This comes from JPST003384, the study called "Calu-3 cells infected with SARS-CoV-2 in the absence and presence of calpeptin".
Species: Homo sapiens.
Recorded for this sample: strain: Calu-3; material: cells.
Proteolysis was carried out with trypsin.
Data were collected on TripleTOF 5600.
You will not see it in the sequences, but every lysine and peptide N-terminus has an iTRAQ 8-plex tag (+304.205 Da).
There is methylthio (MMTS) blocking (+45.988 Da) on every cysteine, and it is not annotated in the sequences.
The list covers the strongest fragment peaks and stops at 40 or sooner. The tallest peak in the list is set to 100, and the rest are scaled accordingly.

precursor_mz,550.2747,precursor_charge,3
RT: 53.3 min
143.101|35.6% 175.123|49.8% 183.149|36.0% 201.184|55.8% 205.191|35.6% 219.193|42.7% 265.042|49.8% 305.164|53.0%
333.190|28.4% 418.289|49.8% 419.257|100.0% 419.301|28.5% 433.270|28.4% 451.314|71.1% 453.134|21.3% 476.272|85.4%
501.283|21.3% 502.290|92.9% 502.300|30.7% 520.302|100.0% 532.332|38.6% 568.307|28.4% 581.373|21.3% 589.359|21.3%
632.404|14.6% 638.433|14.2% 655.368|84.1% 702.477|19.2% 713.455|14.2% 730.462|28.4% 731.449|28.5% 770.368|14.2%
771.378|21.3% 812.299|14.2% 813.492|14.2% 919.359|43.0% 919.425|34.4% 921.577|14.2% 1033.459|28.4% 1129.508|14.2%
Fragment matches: 655.368 = y5; 770.368 = y6; 1129.508 = y9; 419.257 = b1; 520.302 = b2; 305.164 = y2-NH3; 502.290 = b2-H2O; 589.359 = a3
Call: NTPLCDSFVFR (very likely)
Molecular formula: C66[13C]7H113N18[15N]O20S2 | Precursor mass error: -2.0 ppm | Intensity explained: 31% | Backbone bonds with an ion: 4 of 10 | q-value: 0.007 | From protein: Fatty acid CoA ligase Acsl3 (ACSL3, O95573) | Location: 425-435 | Organism: Homo sapiens | Neutral mass: 1647.802 Da